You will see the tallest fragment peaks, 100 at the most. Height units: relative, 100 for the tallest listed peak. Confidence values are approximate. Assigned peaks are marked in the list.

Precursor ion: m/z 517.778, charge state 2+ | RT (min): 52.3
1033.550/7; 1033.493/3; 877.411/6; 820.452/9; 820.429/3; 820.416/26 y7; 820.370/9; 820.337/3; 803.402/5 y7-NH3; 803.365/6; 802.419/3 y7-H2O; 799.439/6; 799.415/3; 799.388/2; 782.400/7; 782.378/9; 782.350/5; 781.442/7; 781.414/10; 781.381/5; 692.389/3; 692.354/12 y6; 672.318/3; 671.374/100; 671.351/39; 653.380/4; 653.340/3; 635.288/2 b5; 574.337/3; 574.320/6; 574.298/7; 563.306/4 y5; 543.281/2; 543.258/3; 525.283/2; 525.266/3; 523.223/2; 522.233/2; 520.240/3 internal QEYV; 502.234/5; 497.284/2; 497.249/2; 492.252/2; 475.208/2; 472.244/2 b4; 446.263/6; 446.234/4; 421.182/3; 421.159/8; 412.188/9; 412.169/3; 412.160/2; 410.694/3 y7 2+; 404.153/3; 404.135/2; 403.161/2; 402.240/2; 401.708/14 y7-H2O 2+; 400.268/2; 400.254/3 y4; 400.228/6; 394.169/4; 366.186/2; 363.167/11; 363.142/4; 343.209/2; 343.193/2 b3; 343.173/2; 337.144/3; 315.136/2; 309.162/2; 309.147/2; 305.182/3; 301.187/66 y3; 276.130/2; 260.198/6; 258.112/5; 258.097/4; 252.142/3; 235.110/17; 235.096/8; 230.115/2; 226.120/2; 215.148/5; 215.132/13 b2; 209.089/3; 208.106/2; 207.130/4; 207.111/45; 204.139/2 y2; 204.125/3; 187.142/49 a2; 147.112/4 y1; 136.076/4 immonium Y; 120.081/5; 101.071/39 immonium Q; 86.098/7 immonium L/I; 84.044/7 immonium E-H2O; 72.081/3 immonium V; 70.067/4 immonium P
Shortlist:
1. TIQEYVPGK, 0.99
Explained intensity: 36%; Order taken from the database: T1-I2

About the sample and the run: Sample details: organism: Lactobacillus reuteri; strain: ATCC 23272; material: cell pellet; time: 60 h growth; medium: MRS broth, anaerobic. Digest: trypsin. Acquisition instrument: TripleTOF 5600.